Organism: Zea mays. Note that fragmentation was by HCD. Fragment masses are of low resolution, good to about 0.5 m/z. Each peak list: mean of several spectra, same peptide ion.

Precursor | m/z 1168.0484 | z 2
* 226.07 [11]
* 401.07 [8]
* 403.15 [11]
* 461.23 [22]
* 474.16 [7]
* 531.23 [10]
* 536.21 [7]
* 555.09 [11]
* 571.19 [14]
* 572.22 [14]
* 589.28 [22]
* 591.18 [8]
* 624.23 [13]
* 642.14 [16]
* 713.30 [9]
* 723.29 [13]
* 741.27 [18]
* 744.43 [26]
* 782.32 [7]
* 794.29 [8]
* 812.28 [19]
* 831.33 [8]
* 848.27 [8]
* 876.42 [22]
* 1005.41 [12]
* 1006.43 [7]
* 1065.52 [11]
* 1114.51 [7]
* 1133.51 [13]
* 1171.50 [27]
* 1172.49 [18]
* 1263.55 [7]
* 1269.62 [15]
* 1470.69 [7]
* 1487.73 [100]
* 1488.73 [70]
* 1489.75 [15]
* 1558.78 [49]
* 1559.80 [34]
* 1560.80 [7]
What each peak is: 403.15 b4, 461.23 y5, 571.19 y6-H2O, 589.28 y6, 591.18 b6, 744.43 y14++, 831.33 b9-NH3, 848.27 b9, 876.42 y9, 1005.41 y10, 1006.43 y10 M+1, 1133.51 y11, 1470.69 y14-NH3, 1487.73 y14, 1488.73 y14 M+1, 1558.78 y15, 1559.80 y15 M+1
Match: GDETSTSVAPQEQESTVQAGSVK
Posterior probability: 90%
PTMs: none | Chemical formula: C94H155N27O42 | Monoisotopic mass: 2334.0823 Da | Explained intensity: 61%